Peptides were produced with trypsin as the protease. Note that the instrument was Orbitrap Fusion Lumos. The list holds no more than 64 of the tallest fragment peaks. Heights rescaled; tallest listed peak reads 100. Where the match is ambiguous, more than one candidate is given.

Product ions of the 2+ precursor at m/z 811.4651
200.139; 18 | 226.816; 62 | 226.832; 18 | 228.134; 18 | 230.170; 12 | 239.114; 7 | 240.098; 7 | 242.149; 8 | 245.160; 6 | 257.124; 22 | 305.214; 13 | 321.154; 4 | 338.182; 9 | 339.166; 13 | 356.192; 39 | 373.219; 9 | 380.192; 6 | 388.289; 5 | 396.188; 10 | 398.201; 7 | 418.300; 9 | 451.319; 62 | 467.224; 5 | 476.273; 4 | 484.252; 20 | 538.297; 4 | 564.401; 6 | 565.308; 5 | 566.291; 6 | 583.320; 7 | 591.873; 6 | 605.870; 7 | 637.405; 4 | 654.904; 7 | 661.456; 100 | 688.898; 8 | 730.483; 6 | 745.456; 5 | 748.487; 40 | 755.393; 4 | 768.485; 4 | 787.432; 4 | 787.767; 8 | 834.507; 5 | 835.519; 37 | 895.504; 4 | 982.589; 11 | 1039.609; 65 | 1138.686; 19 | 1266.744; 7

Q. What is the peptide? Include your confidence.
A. NLQQVGFSSPLK[+304.2071]
Estimated confidence: very high, 99%

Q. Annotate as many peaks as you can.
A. 451.319 y1 +K[+304.2071], 564.401 y2 +L, 661.456 y3 +P, 748.487 y4 +S, 835.519 y5 +S, 982.589 y6 +F, 1039.609 y7 +G, 1138.686 y8 +V, 1266.744 y9 +Q, 228.134 b2 +NL, 356.192 b3 +Q, 484.252 b4 +Q, 583.320 b5 +V, 730.483 y4-H2O, 688.898 y10-H2O²⁺, 338.182 b3-H2O, 339.166 b3-NH3, 467.224 b4-NH3, 565.308 b5-H2O, 566.291 b5-NH3, 200.139 a2, 242.149 internal LQ, 257.124 internal QQ, 305.214 tag ion